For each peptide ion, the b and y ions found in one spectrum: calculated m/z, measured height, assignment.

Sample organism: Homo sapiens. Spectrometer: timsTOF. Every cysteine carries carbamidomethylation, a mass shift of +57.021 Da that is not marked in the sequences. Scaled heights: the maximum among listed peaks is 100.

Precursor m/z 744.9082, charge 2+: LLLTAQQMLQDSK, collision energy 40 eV
[227.175 100] = b2
[234.145 51] = y2
[340.259 43] = b3
[349.172 85] = y3
[441.307 41] = b4
[477.230 63] = y4
[590.314 85] = y5
[721.355 79] = y6
[768.461 35] = b7
[849.413 98] = y7
[899.502 69] = b8
[977.472 46] = y8
[1048.509 40] = y9
[1149.557 77] = y10
[1262.641 41] = y11
[1375.725 10] = y12

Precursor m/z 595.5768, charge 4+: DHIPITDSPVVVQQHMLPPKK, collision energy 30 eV
[366.177 64] = b3
[469.313 91] = y4
[538.275 40] = b10^2
[553.811 71] = y9^2
[576.314 100] = b5
[652.879 46] = y11^2
[702.413 94] = y12^2
[750.940 48] = y13^2
[792.389 82] = b7
[851.969 62] = y15^2
[879.421 25] = b8
[1106.614 42] = y9

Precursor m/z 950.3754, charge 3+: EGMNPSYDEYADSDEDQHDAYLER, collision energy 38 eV
[318.112 44] = b3
[417.246 60] = y3
[432.155 52] = b4
[529.208 29] = b5
[580.309 41] = y4
[616.240 70] = b6
[638.284 60] = y10^2
[832.345 29] = y14^2
[903.432 43] = y7
[913.877 53] = y15^2
[978.398 75] = y16^2
[1035.912 58] = y17^2
[1117.443 79] = y18^2
[1160.959 50] = y19^2
[1209.486 69] = y20^2
[1216.940 100] = b21^2

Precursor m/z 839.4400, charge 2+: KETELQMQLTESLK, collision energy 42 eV
[260.197 96] = y2
[347.229 83] = y3
[476.271 70] = y4
[488.235 81] = b4
[577.319 100] = y5
[601.319 78] = b5
[690.403 15] = y6
[729.378 69] = b6
[818.462 46] = y7
[860.418 64] = b7
[949.502 99] = y8
[1077.561 64] = y9
[1101.561 88] = b9

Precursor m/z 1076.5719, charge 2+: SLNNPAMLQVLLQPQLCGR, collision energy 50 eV
[232.140 100] = y2
[315.166 66] = b3
[392.171 42] = y3
[429.209 16] = b4
[505.255 43] = y4
[526.262 45] = b5
[597.299 73] = b6
[728.340 50] = b7
[730.366 97] = y6
[841.424 41] = b8
[858.425 81] = y7
[971.509 82] = y8
[1068.551 50] = b10
[1084.593 42] = y9
[1183.662 21] = y10
[1311.720 29] = y11
[1424.804 47] = y12

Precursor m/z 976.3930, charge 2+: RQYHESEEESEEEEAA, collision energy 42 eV
[285.167 42] = b2
[448.230 71] = b3
[714.332 95] = b5
[764.294 11] = y7
[1059.449 54] = b8
[1367.497 100] = y12

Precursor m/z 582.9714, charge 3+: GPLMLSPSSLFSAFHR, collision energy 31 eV
[399.206 25] = b4
[459.246 66] = y3
[512.290 62] = b5
[530.283 50] = y4
[574.796 36] = y10^2
[599.322 40] = b6
[617.315 51] = y5
[618.312 47] = y11^2
[740.374 100] = y13^2
[764.384 40] = y6
[783.407 41] = b8
[964.500 8] = y8
[1148.585 39] = y10

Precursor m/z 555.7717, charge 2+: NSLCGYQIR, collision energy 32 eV
[315.166 59] = b3
[416.262 58] = y3
[579.325 29] = y4
[636.346 100] = y5
[796.377 91] = y6
[909.461 35] = y7
[996.493 31] = y8

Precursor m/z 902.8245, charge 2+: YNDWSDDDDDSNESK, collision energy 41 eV
[393.140 82] = b3
[564.262 43] = y5
[579.220 100] = b4
[679.289 58] = y6
[794.316 77] = y7
[909.343 73] = y8
[1011.333 62] = b8
[1126.360 42] = b9

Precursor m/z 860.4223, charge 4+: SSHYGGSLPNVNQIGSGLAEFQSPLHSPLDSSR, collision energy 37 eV
[500.728 36] = b10^2
[550.262 50] = b11^2
[607.283 81] = b12^2
[671.313 66] = b13^2
[674.347 41] = y6
[756.365 60] = b15^2
[761.379 34] = y7
[789.353 55] = b8
[800.392 39] = y14^2
[835.910 49] = y15^2
[884.934 35] = b18^2
[920.963 40] = y17^2
[964.479 42] = y18^2
[992.990 100] = y19^2
[1000.448 33] = b10
[1049.532 70] = y20^2
[1099.517 6] = b11
[1108.575 6] = y10
[1113.561 30] = y21^2
[1213.560 42] = b12
[1323.665 14] = y12
[1341.618 19] = b13
[1425.723 25] = y27^2

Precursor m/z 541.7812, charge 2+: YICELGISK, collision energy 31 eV
[234.145 33] = y2
[277.155 20] = b2
[404.250 25] = y4
[437.185 14] = b3
[517.334 23] = y5
[646.377 28] = y6
[679.312 6] = b5
[736.333 22] = b6
[806.408 100] = y7
[919.492 22] = y8

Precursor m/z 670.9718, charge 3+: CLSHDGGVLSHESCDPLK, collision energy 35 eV
[260.197 35] = y2
[357.250 100] = y3
[470.221 35] = b9^2
[472.277 51] = y4
[498.213 80] = b4
[536.740 39] = y9^2
[582.267 57] = b11^2
[593.282 26] = y10^2
[613.240 48] = b5
[646.788 56] = b12^2
[670.261 14] = b6
[671.327 85] = y12^2
[690.304 58] = b13^2
[719.339 39] = y6
[727.283 57] = b7
[757.351 38] = y14^2
[825.881 40] = y15^2
[826.351 99] = b8
[827.833 54] = b15^2
[848.382 54] = y7
[869.397 79] = y16^2
[876.359 40] = b16^2
[939.435 32] = b9
[985.441 40] = y8
[1026.467 24] = b10
[1072.473 16] = y9